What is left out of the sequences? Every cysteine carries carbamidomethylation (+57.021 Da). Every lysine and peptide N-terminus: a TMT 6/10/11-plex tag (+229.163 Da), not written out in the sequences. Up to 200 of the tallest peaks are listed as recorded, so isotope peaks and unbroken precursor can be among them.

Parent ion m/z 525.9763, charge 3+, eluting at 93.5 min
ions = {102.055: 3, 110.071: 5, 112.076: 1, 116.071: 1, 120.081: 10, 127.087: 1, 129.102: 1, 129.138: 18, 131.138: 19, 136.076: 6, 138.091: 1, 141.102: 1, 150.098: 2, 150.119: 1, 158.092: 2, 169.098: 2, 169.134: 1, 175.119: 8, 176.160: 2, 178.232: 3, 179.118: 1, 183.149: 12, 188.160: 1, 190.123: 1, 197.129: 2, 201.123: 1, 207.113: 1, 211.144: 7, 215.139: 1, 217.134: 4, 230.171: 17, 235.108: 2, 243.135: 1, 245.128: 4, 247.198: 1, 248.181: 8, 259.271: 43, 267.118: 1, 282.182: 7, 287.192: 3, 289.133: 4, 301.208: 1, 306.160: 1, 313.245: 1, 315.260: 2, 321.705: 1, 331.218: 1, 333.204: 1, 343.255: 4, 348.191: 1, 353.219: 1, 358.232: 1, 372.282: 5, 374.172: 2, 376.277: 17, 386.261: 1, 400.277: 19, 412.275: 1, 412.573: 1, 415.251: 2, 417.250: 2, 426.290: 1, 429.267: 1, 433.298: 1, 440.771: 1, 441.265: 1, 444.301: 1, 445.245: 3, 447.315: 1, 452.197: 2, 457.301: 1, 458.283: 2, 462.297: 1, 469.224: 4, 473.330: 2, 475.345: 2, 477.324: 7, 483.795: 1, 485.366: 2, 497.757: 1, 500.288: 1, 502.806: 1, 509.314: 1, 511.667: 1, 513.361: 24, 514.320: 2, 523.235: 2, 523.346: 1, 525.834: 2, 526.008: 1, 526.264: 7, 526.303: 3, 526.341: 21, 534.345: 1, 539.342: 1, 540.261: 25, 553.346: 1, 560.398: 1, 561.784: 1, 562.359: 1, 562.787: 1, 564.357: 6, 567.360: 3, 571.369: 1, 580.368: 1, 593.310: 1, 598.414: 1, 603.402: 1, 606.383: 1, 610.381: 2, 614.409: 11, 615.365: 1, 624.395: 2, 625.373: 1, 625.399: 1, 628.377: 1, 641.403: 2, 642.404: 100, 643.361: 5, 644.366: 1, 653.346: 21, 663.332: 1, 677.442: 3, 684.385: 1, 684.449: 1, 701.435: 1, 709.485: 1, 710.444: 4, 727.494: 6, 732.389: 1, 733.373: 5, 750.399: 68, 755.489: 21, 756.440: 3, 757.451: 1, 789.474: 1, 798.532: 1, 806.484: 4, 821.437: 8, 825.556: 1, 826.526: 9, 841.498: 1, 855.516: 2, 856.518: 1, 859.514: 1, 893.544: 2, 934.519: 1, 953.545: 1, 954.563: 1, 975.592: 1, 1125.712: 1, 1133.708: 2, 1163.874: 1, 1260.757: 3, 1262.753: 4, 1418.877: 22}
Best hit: GIIEIAPLAYMR
P(correct): 99%
Alternatives: -
Theoretical neutral mass: 1574.9057 Da
Explained intensity: 61%
Bonds covered: 11 of 11
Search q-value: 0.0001
Protein: PhoH-like protein (phoH, P46343)
Organism: Bacillus subtilis
Order taken from the database: none
Fragment matches:
b4	642.404
y6	750.399
y4	540.261
b3	513.361
y5	653.346
b5	755.489
reporter ion	131.138
b2	400.277
reporter ion	129.138
intact tag	230.171
int PL-CO	183.149
a4	614.409
b6	826.526
y1	175.119
y7	821.437
int IAP	282.182
int PL	211.144
a5	727.494
immonium Y	136.076
a2	372.282
y6-NH3	733.373
y3	469.224
y2-NH3	289.133
b1	287.192
int PLAY	445.245
immonium E	102.055
y3-NH3	452.197
y1-NH3	158.092
a3	485.366
y4-NH3	523.235
b4-H2O	624.395
int AY	235.108
int AP	169.098
y8	934.519
y2	306.160
int AP-CO	141.102
int AY-CO	207.113
int APLA	353.219
int LAY	348.191
int IE-CO	215.139
a6	798.532
int IE	243.135
b4-H2O isotope	625.399

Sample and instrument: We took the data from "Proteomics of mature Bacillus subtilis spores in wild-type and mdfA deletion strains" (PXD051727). The material is from Bacillus subtilis PY79. Conditions of this sample: strain: PY79; material: mature spores; extract: high pH reversed-phase peptide fraction; fraction: 6. Cleaved with trypsin. The instrument was Orbitrap Fusion.